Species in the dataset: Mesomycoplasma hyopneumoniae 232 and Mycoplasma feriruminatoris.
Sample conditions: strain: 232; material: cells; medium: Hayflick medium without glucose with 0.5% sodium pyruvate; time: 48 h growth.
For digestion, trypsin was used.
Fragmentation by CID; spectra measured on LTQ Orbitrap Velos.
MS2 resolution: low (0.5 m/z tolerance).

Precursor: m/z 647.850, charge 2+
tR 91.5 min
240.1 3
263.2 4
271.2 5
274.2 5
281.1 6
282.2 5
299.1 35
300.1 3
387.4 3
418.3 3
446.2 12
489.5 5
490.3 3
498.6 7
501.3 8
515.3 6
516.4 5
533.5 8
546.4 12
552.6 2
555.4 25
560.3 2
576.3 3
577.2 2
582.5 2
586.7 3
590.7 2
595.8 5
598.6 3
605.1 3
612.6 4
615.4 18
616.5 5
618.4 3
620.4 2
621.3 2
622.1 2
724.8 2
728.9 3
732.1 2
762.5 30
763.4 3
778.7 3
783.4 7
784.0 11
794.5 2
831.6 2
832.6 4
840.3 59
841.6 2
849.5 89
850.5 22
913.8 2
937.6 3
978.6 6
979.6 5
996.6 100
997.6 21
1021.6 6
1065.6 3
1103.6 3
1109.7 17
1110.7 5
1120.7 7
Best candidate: NALFSFNNLVR
Certainty: confident, 99%
Alternatives: none found
Mods: none
Molecular formula: C59H91N17O16
Intensity explained: 71%
Bond coverage: 9 of 10
Observed mass: 1293.685 Da
Order not shown by the fragments: N1-A2
Peaks accounted for:
271.2: a3
274.2: y2
281.1: b3-H2O
299.1: b3
387.4: y3
418.3: a4
446.2: b4
501.3: y4
515.3: b5-H2O
546.4: y9-H2O²⁺
555.4: y9²⁺
615.4: y5
616.5: y5+i
762.5: y6
763.4: y6+i
794.5: b7
832.6: y7-NH3
849.5: y7
850.5: y7+i
978.6: y8-H2O
996.6: y8
997.6: y8+i
1021.6: b9
1103.6: b10-NH3
1109.7: y9
1110.7: y9+i
1120.7: b10